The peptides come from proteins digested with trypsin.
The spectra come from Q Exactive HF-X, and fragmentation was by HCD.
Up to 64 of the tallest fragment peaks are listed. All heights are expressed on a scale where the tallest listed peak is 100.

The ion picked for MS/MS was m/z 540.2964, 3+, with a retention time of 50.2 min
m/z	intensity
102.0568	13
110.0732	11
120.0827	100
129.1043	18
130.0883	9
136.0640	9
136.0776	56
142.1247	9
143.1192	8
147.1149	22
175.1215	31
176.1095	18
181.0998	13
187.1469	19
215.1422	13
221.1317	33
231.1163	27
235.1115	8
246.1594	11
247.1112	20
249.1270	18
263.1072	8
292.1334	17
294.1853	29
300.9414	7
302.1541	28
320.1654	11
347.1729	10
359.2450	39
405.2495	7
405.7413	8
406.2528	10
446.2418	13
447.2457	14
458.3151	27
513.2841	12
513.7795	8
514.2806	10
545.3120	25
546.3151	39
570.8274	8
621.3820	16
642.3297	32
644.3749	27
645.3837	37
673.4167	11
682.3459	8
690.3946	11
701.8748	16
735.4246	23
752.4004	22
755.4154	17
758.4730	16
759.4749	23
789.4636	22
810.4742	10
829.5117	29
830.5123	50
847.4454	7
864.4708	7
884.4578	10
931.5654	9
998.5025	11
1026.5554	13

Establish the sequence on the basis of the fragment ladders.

Neutral precursor mass: 1617.867 Da, from m/z 540.2964 at charge 3+.

y series, read from the C-terminus, beginning at water plus a proton (19.018):
y1 175.1215: +156.1037 = R
y2 246.1594: +71.0379 = A
y3 359.2450: +113.0856 = L/I
y4 458.3151: +99.0701 = V
y5 621.3820: +163.0669 = Y
y6 735.4246: +114.0426 = N
y7 864.4708: +129.0462 = E
What remains between the final y ion and the whole peptide (MH+)? 754.40 = an unassigned stretch

b ladder (N-terminus first), start = proton (1.007):
b 513.2841: +512.2768 = an unassigned stretch
b 642.3297: +129.0456 = E
b 755.4154: +113.0857 = L/I
b 884.4578: +129.0424 = E
b 998.5025: +114.0447 = N

Reading, N- to C-terminus: {512.2768}ELENYVLAR (unresolved stretches are given as masses). Leu and Ile weigh the same, so both are written L.

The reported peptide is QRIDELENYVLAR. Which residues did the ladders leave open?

512.2768 = QRID (calculated 512.271)
Calculated mass 1617.847 Da; observed 1617.867 Da.

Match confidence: 99%
Ion assignments: 175.1215 -> y1+ +R | 246.1594 -> y2+ +A | 359.2450 -> y3+ +L | 458.3151 -> y4+ +V | 621.3820 -> y5+ +Y | 735.4246 -> y6+ +N | 864.4708 -> y7+ +E | 513.2841 -> b4+ | 642.3297 -> b5+ +E | 755.4154 -> b6+ +L | 884.4578 -> b7+ +E | 998.5025 -> b8+ +N | 847.4454 -> y7-NH3+ | 102.0568 -> E immonium | 136.0776 -> Y immonium
Likely also present: FTALVVVGDR (2+), giving 249.1270 -> b2+ | 320.1654 -> b3+ | 347.1729 -> y3+ | 446.2418 -> y4+ | 545.3120 -> y5+